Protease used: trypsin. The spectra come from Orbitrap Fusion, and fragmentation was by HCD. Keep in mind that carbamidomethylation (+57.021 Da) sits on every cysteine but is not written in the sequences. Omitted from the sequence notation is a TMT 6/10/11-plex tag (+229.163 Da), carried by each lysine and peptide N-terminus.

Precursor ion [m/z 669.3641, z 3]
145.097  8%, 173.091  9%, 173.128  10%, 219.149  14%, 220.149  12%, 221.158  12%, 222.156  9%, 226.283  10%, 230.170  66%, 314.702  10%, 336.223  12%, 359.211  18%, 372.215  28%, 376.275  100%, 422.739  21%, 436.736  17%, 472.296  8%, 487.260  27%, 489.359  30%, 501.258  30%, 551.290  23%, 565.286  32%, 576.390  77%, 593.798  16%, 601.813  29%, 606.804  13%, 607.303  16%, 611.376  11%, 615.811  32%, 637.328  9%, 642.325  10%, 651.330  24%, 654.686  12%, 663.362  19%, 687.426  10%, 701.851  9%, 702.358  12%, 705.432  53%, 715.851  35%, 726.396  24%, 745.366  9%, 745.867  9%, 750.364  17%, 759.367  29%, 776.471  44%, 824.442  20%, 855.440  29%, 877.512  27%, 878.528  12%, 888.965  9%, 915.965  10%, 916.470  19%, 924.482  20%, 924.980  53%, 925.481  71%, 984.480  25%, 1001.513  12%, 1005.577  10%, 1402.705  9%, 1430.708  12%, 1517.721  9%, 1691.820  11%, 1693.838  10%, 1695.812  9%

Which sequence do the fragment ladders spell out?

At charge 3+, a precursor m/z of 669.3641 gives a neutral mass of 2005.070 Da.

The y series goes from the C-terminus, and its starting value is water plus a proton (19.018):
y1 376.275: +357.257 = K(+229.16)
y2 489.359: +113.084 = L/I
y3 576.390: +87.031 = S
y4 705.432: +129.042 = E
y5 776.471: +71.039 = A
y6 877.512: +101.041 = T
y7 1005.577: +128.065 = Q
What remains between the final y ion and the whole peptide (MH+)? 1000.50 = an unread stretch

b ions read from the N-terminal end; the starting point is a proton (1.007):
b1 359.211: +358.204 = E with the terminal +229.16
b2 472.296: +113.085 = L/I
b ion 1001.513: +529.217 = an unread stretch
b ion 1517.721: +516.208 = an unread stretch
What remains between the final b ion and the whole peptide (MH+, less water)? 470.35 = a gap, perhaps K(+229.16) + L/I

These steps get as far as EL[gap 529.217]QTAESLK, leaving the gaps open. L stands for leucine or isoleucine, which have the same mass.

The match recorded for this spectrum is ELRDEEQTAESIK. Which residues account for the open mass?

RDEE accounts for the 529.217 gap (calc. 529.213).
Calculated mass 2005.073 Da; observed 2005.070 Da.

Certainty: 99%
Assignments: 145.097 internal TA-CO, 173.091 internal TA, 230.170 intact tag, 314.702 b3^2+, 359.211 b1, 372.215 b4^2+, 376.275 y1, 436.736 b5^2+, 472.296 b2, 489.359 y2, 501.258 b6^2+, 565.286 b7^2+, 576.390 y3, 606.804 b8-H2O^2+, 607.303 b8-NH3^2+, 611.376 b3-NH3, 615.811 b8^2+, 642.325 b9-H2O^2+, 651.330 b9^2+, 663.362 parent-H2O^3+, 687.426 y4-H2O, 705.432 y4, 715.851 b10^2+, 726.396 b4-NH3, 750.364 b11-H2O^2+, 759.367 b11^2+, 776.471 y5, 824.442 y12^2+, 855.440 b5-NH3, 877.512 y6, 984.480 b6-NH3, 1001.513 b6, 1005.577 y7, 1517.721 b11